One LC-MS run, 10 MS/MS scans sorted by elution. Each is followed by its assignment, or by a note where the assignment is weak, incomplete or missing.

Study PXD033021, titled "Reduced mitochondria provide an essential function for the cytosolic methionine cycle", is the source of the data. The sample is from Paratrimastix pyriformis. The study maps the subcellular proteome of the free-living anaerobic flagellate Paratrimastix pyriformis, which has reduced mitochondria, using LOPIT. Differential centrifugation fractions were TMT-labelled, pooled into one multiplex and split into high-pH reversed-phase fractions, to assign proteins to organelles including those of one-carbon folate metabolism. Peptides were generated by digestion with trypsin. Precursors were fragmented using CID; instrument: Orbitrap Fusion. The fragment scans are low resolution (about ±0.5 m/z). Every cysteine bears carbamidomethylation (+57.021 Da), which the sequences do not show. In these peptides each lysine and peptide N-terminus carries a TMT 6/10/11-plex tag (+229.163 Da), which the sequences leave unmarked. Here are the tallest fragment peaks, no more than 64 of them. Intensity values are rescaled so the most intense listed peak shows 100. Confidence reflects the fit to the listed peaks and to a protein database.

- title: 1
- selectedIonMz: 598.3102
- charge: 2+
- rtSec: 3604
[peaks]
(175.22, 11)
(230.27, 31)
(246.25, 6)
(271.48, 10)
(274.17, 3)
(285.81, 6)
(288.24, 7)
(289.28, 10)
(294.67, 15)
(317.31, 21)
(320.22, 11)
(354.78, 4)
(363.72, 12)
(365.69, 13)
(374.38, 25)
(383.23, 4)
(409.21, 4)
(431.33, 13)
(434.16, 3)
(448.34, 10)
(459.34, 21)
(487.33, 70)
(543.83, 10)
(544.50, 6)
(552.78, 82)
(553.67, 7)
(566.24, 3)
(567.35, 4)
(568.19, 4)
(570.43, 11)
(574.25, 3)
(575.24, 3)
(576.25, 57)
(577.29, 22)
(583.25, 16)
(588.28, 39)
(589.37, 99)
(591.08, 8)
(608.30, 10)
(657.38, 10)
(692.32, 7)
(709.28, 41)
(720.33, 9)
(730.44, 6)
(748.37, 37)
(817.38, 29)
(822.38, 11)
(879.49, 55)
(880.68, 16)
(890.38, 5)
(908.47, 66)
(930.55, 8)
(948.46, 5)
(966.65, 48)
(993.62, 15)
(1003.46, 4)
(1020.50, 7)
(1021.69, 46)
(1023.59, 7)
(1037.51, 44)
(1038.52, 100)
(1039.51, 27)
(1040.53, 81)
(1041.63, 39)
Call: SGITCCLR
Match probability: 0.99
Competing matches: nothing close
Theoretical neutral mass: 1194.6052 Da
Specificity: one end was not made by the enzyme
Fragment ions: 175.22 y1; 288.24 y2; 448.34 y3; 608.30 y4; 709.28 y5; 822.38 y6; 879.49 y7; 317.31 b1; 374.38 b2; 487.33 b3; 588.28 b4; 748.37 b5; 908.47 b6; 1021.69 b7; 692.32 y5-NH3; 570.43 b4-H2O; 730.44 b5-H2O; 890.38 b6-H2O; 1003.46 b7-H2O; 289.28 a1; 459.34 a3; 431.33 y3-NH3 or y7-H2O^2; 589.37 parent-H2O^2; 880.68 y7 iso1

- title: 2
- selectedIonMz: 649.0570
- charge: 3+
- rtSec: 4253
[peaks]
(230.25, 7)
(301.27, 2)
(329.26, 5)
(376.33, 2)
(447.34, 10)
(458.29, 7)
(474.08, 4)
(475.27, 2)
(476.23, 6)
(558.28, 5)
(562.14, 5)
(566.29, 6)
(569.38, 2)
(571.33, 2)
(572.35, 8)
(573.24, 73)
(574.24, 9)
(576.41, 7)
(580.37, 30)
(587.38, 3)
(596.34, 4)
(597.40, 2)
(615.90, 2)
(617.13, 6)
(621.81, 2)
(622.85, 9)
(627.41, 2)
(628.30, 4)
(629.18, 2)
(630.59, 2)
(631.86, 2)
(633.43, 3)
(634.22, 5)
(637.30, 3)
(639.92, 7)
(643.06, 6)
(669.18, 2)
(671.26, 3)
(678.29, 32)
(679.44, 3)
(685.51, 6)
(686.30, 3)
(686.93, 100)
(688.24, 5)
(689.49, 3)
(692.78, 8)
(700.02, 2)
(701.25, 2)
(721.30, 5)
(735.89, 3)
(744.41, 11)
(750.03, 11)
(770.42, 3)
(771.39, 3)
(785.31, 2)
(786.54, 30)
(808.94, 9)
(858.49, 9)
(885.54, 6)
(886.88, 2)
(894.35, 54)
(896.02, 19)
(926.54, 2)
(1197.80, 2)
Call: VEN(+0.98)QTKPIEAK
Match probability: 0.98
Competing matches: nothing close
Theoretical neutral mass: 1944.1500 Da
Fragment ions: 376.33 y1; 447.34 y2; 576.41 y3; 786.54 y5; 572.35 y6^2; 622.85 y7^2; 686.93 y8^2; 744.41 y9^2; 808.94 y10^2; 329.26 b1; 458.29 b2; 573.24 b3; 580.37 b6^2; 685.51 b8^2; 750.03 b9^2; 301.27 a1; 574.24 b3 iso1

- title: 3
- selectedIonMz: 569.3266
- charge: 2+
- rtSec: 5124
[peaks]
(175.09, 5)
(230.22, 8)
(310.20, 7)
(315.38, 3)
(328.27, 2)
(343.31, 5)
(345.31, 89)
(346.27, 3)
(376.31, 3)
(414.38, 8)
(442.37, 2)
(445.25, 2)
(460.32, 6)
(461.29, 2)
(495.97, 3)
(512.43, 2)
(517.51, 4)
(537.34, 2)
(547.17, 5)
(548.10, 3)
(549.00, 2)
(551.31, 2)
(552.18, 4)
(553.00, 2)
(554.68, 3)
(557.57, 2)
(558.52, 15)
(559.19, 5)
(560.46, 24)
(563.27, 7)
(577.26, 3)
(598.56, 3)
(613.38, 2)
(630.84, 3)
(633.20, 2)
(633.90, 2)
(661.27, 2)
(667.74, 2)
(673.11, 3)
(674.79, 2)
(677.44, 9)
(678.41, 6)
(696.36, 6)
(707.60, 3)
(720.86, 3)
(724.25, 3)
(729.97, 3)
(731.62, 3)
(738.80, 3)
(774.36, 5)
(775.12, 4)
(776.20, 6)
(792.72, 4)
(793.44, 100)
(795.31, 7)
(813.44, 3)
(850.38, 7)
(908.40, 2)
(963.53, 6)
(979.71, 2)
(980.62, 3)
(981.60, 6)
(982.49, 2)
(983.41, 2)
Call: LAYTN(+0.98)GLR
Match probability: 0.99
Competing matches: nothing close
Theoretical neutral mass: 1136.6393 Da
Fragment ions: 175.09 y1; 345.31 y3; 460.32 y4; 795.31 y7; 343.31 b1; 414.38 b2; 577.26 b3; 793.44 b5; 850.38 b6; 963.53 b7; 328.27 y3-NH3; 315.38 a1; 560.46 parent-H2O^2; 461.29 y4 iso1

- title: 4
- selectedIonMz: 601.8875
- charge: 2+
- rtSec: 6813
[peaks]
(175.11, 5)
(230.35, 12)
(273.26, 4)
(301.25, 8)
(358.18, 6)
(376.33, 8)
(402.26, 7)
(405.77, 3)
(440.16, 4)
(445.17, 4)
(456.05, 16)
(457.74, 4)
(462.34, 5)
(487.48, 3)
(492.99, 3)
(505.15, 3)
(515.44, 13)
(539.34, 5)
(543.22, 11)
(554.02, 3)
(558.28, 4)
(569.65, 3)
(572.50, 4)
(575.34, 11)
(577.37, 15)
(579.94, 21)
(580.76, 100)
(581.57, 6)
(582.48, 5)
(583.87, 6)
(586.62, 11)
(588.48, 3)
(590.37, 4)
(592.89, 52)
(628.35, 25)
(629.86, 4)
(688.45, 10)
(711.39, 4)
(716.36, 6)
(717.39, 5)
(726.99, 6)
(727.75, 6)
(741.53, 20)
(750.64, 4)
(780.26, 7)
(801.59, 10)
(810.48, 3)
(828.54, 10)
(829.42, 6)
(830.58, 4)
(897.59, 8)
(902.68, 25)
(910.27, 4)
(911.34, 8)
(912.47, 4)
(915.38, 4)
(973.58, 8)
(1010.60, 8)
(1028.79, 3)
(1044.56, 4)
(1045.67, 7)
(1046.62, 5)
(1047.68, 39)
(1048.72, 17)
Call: ATLLLSSLR
Match probability: 0.99
Competing matches: nothing close
Theoretical neutral mass: 1201.7597 Da
Specificity: one end was not made by the enzyme
Fragment ions: 175.11 y1; 462.34 y4; 575.34 y5; 688.45 y6; 801.59 y7; 902.68 y8; 301.25 b1; 402.26 b2; 515.44 b3; 628.35 b4; 741.53 b5; 828.54 b6; 1028.79 b8; 358.18 y3-NH3; 445.17 y4-NH3; 558.28 y5-NH3; 810.48 b6-H2O; 897.59 b7-H2O; 1010.60 b8-H2O; 273.26 a1; 487.48 a3; 592.89 parent-H2O^2; 829.42 b6 iso1

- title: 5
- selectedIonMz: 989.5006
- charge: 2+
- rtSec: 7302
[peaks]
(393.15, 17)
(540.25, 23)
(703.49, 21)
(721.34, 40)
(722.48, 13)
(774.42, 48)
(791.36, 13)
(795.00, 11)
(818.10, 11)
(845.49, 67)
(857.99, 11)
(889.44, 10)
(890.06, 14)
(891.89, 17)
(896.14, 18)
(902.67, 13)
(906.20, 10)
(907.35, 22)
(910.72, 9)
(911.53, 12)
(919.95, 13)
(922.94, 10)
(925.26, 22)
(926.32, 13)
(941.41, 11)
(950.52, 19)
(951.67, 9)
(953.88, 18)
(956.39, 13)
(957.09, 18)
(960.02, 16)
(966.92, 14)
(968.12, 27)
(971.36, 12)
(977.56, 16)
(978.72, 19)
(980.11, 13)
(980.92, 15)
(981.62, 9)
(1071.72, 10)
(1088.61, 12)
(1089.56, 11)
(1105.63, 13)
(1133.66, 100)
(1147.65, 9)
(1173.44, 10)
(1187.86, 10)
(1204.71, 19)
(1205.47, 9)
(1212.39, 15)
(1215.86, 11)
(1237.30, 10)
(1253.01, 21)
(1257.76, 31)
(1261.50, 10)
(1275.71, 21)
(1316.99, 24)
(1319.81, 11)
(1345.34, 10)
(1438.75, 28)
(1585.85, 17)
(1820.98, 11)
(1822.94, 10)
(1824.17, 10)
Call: YFYAAPEADFTQAVR
Match probability: 0.99
Competing matches: nothing close
Theoretical neutral mass: 1976.9835 Da
Specificity: one end was not made by the enzyme
Fragment ions: 721.34 y6; 907.35 y8; 1133.66 y10; 1204.71 y11; 1275.71 y12; 1438.75 y13; 1585.85 y14; 393.15 b1; 540.25 b2; 703.49 b3; 774.42 b4; 845.49 b5; 1071.72 b7; 1257.76 b9; 889.44 y8-H2O; 722.48 y6 iso1

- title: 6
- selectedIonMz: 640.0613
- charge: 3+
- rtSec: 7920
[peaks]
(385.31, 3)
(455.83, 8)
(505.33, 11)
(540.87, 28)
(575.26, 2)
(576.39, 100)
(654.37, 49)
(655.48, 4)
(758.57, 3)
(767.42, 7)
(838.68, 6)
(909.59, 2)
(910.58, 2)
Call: AAATVPAVVAALPTAPLR
Match probability: 0.90
Competing matches: nothing close
Theoretical neutral mass: 1917.1614 Da
Specificity: one end was not made by the enzyme
Fragment ions: 385.31 y3; 654.37 y6; 838.68 y8; 909.59 y9; 910.58 b8; 540.87 b10^2; 576.39 b11^2; 758.57 b15-H2O^2; 655.48 y6 iso1

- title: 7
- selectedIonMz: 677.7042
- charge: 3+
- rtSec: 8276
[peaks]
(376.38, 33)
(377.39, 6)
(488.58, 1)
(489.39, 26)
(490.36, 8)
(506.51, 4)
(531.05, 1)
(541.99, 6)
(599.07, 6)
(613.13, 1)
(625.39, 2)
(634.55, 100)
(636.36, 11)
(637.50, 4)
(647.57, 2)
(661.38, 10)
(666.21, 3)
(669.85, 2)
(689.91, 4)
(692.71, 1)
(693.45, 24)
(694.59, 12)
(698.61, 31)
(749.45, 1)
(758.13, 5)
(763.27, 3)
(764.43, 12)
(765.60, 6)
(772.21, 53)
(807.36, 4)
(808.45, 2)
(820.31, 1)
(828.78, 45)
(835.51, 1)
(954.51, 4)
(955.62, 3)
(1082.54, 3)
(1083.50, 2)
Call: GQ(+0.98)DYLFGANAAGFLK
Match probability: 0.95
Competing matches: nothing close
Theoretical neutral mass: 2030.0879 Da
Fragment ions: 376.38 y1; 489.39 y2; 636.36 y3; 693.45 y4; 764.43 y5; 807.36 b5; 954.51 b6; 506.51 b7^2; 1082.54 b8; 541.99 b8^2; 599.07 b9^2; 634.55 b10^2; 698.61 b12^2; 772.21 b13^2; 828.78 b14^2; 377.39 y1 iso1; 490.36 y2 iso1; 637.50 y3 iso1; 694.59 y4 iso1; 765.60 y5 iso1; 955.62 b6 iso1; 1083.50 b8 iso1

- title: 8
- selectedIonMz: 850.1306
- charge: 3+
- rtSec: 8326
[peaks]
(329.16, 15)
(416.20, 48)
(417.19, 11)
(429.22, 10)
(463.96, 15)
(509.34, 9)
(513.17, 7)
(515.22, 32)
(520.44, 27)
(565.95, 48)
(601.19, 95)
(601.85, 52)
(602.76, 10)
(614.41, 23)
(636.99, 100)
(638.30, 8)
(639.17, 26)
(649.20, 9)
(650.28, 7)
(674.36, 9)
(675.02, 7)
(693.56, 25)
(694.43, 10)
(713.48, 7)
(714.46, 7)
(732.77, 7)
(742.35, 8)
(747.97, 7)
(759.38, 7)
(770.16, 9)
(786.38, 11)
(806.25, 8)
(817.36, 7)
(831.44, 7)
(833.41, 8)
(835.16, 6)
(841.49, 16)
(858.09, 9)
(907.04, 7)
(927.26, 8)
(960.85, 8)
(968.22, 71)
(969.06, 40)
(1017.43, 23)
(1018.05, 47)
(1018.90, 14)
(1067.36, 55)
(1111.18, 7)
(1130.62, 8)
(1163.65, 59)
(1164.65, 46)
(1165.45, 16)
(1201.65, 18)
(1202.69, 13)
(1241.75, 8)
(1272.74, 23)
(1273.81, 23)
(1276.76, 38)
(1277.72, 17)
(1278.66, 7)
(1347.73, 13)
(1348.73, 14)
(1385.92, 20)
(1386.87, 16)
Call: LVAGTDACLAAIN(-17.03)GPAQVVVSGPR
Match probability: 0.70
Competing matches: nothing close
Fragment ions: 329.16 y3; 416.20 y4; 515.22 y5; 614.41 y6; 713.48 y7; 841.49 y8; 1163.65 y12; 1276.76 y13; 639.17 y13^2; 1347.73 y14; 674.36 y14^2; 786.38 b6; 429.22 b7^2; 509.34 b8^2; 1130.62 b9; 565.95 b9^2; 1201.65 b10; 1272.74 b11; 636.99 b11^2; 1385.92 b12; 693.56 b12^2; 742.35 b13^2; 968.22 b18^2; 1018.05 b19^2; 1067.36 b20^2; 732.77 b13-H2O^2; 417.19 y4 iso1; 1164.65 y12 iso1; 1202.69 b10 iso1; 1277.72 y13 iso1; 1348.73 y14 iso1; 1386.87 b12 iso1

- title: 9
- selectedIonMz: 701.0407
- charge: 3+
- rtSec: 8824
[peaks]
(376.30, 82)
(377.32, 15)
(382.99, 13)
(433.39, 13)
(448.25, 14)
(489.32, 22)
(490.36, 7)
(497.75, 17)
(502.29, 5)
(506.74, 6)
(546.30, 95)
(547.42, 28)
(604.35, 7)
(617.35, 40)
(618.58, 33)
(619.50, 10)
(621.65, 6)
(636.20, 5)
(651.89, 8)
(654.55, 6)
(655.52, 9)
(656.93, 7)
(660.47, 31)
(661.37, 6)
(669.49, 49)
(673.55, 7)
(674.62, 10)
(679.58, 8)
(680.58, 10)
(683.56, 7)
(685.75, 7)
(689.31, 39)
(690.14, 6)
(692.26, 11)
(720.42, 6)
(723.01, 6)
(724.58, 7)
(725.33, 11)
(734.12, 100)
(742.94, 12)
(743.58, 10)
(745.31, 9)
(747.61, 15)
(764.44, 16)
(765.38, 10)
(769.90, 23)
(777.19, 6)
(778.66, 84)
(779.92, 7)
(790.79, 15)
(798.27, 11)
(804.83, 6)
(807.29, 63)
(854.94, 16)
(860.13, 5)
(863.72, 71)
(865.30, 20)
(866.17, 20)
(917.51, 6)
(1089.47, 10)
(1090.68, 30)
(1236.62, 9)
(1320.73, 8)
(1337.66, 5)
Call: ELCLDGN(+0.98)GFTFAGLK
Match probability: 0.98
Competing matches: nothing close
Theoretical neutral mass: 2100.0967 Da
Fragment ions: 376.30 y1; 489.32 y2; 546.30 y3; 617.35 y4; 764.44 y5; 382.99 y5^2; 433.39 y6^2; 506.74 y7^2; 745.31 b4; 917.51 b6; 1089.47 b8; 1236.62 b9; 1337.66 b10; 669.49 b10^2; 742.94 b11^2; 778.66 b12^2; 807.29 b13^2; 863.72 b14^2; 497.75 y7-H2O^2; 660.47 b10-H2O^2; 734.12 b11-H2O^2; 604.35 a3; 377.32 y1 iso1; 490.36 y2 iso1; 547.42 y3 iso1; 765.38 y5 iso1

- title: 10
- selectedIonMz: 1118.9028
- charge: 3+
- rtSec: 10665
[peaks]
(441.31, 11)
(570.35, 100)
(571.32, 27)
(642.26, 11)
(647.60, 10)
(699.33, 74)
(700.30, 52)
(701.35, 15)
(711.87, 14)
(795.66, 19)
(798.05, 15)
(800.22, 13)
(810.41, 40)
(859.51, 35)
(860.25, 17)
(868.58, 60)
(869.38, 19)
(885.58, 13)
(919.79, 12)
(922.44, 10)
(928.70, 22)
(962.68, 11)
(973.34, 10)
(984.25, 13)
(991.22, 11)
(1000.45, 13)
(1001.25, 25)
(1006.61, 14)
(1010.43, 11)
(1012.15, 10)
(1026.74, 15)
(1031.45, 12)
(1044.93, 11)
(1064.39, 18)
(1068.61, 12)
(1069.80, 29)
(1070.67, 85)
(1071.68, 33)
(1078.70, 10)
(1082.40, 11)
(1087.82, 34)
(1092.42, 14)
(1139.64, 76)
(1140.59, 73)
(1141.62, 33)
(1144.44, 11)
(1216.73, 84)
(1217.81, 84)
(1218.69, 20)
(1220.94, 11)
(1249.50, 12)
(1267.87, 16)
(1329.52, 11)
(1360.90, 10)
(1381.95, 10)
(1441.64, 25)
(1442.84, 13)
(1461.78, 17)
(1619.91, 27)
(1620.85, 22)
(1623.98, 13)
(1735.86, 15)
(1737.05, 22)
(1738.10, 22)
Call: FPQQQ(+0.98)PLFPFQFPYGYPPFVGPQQNR
Match probability: 0.30
Competing matches: FPQQ(+0.98)QPLFPFQFPYGYPPFVGPQQNR, 0.25; FPQ(+0.98)QQPLFPFQFPYGYPPFVGPQQNR, 0.25; FPQQQPLFPFQ(+0.98)FPYGYPPFVGPQQNR, 0.05
Fragment ions (top candidate): 642.26 y5; 699.33 y6; 1139.64 y10; 570.35 y10^2; 1619.91 y14; 810.41 y14^2; 1441.64 y24^2; 859.51 b5; 1216.73 b8; 1735.86 b12; 868.58 b12^2; 1620.85 y14 iso1